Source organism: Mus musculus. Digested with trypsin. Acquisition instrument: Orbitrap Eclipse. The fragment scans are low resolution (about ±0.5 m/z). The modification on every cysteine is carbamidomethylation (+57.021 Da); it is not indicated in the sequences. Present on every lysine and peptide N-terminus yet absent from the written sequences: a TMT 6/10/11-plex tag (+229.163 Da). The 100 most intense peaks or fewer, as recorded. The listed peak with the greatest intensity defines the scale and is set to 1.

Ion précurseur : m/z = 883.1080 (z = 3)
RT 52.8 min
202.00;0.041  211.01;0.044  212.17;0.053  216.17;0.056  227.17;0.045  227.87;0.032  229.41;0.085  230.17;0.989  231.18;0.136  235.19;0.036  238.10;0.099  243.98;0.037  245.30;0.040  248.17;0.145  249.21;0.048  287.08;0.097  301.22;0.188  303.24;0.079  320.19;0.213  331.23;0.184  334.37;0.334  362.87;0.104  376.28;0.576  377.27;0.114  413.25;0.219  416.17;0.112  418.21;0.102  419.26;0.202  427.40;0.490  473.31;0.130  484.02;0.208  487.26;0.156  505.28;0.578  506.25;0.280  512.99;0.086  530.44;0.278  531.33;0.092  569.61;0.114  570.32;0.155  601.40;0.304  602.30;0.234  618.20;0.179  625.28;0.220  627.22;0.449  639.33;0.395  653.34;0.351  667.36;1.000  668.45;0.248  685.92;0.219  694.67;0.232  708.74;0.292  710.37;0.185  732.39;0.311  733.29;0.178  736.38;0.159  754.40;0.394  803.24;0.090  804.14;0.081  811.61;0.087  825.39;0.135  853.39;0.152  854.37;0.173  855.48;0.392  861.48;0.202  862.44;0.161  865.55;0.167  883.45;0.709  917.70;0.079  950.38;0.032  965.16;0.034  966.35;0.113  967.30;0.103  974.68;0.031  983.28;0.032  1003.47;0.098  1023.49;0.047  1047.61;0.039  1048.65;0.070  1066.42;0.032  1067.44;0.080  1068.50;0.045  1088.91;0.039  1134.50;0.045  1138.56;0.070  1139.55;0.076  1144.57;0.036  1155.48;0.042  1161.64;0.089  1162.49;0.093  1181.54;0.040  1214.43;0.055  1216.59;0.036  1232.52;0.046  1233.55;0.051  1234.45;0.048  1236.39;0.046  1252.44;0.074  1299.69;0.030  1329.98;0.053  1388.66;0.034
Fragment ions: 376.28: y1 | 505.28: y2 | 732.39: y4 | 861.48: y5 | 1047.61: y6 | 1161.64: y7 | 1232.52: y8 | 416.17: b1 | 473.31: b2 | 530.44: b3 | 667.36: b4 | 334.37: b4²⁺ | 853.39: b5 | 427.40: b5²⁺ | 484.02: b6²⁺ | 1023.49: b7 | 1138.56: b8 | 627.22: b9²⁺ | 708.74: b10²⁺ | 487.26: y2-H2O | 601.40: y3-NH3 | 1144.57: y7-NH3 | 825.39: a5 | 377.27: y1 M+1 | 531.33: b3 M+1 | 668.45: b4 M+1 | 733.29: y4 M+1
Best candidate: WGGHWLGDNYANWENLEK [0.99]
Calculated mass: 2646.3021 Da; Precursor mass error: +0.0 ppm; Matched intensity: 40%; Backbone bonds with an ion: 16 of 17; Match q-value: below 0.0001; Protein match: Sucrase-isomaltase, intestinal (Sis, F8VQM5); Taxon: Mus musculus; Residues the ladder does not order: N15-L16